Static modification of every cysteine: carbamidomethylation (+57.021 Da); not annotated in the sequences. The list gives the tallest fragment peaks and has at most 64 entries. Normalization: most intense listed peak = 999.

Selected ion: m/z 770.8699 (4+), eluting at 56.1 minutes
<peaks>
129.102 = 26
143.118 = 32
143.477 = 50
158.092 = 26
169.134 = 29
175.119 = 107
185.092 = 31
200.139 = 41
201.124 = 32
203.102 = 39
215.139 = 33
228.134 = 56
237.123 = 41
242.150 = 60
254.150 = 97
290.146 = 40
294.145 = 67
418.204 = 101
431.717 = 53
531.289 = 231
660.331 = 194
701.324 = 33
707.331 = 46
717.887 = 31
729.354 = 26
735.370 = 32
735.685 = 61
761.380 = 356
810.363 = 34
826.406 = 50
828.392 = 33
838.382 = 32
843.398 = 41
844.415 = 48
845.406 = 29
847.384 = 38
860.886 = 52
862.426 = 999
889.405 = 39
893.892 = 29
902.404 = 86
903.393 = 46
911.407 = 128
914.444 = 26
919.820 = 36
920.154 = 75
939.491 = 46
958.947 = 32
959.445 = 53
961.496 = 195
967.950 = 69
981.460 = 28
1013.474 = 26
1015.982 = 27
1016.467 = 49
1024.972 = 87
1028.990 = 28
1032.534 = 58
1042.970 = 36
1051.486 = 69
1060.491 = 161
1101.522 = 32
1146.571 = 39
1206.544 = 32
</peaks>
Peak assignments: 175.119: y1 | 290.146: y2 | 418.204: y3 | 531.289: y4 | 660.331: y5 | 761.380: y6 | 862.426: y7 | 431.717: y7++ | 961.496: y8 | 1032.534: y9 | 1146.571: y10 | 1206.544: b11 | 911.407: b16++ | 967.950: b17++ | 1024.972: b18++ | 1060.491: b19++ | 158.092: y1-NH3 | 844.415: y7-H2O | 845.406: y7-NH3 | 254.150: b3-H2O | 902.404: b16-H2O++ | 958.947: b17-H2O++ | 959.445: b17-NH3++ | 1016.467: b18-NH3++ | 1051.486: b19-H2O++ | 185.092: TT-H2O internal | 200.139: NI-CO internal | 201.124: VT internal | 203.102: TT internal | 215.139: TL internal | 228.134: NI internal | 242.150: LQ internal
Possible sequences:
1) GTLQTM(ox)MAENIRDNTELNAVTTELQDR	45%
2) GTLQTMM(ox)AENIRDNTELNAVTTELQDR	45%
Source protein: Chromosome condensation protein dpy-27 (dpy-27, P48996) | Position in protein: 534-560 | Measured neutral mass: 3079.450 Da

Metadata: The origin of the sample is Caenorhabditis elegans. Experimental condition: treatment: BS3 cross-linking; dose: 0.5 mM BS3; extract: in-gel trypsin digest of cross-linked bands. The digestion used trypsin. Recorded on Orbitrap Ascend.